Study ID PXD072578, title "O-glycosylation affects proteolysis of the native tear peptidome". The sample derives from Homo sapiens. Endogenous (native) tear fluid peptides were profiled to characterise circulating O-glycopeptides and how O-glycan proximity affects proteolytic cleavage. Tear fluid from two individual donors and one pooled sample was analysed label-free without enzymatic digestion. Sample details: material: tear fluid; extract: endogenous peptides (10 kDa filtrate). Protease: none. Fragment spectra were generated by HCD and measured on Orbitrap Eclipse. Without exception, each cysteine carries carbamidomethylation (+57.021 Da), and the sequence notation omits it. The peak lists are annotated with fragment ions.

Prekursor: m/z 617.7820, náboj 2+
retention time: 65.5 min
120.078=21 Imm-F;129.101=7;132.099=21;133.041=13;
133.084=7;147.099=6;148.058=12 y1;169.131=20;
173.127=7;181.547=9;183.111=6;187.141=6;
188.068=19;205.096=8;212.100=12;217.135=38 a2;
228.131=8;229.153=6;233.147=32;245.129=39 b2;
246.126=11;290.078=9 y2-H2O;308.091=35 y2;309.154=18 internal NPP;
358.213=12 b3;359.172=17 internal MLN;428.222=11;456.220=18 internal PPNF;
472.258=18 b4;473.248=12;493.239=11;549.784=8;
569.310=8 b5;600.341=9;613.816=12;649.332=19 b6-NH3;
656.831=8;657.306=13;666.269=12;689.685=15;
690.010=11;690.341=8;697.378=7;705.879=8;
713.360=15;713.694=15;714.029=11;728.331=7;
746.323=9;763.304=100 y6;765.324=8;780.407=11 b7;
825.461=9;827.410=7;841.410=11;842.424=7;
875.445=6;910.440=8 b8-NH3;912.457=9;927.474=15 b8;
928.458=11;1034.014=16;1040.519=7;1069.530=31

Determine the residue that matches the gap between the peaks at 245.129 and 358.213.
Gap of 113.084 observed, consistent with residue mass 113.084 for leucine or isoleucine (L/I).

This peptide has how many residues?
It contains 10 residues.

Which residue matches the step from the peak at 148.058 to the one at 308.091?
The spacing comes out at 160.033. That corresponds to cysteine (C) with carbamidomethylation, residue mass 160.031.

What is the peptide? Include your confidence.
LMLNPPNFCE
Est. probability: 99%
Other candidates: -

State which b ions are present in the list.
b2, b3, b4, b5, b7 and b8.

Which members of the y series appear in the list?
y1, y2 and y6.

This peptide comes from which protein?
Antileukoproteinase (SLPI, P03973), residues 97 to 106.

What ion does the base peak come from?
Peak at m/z 763.304, assigned y6: the last 6 residues (PPNFCE), charge 1+.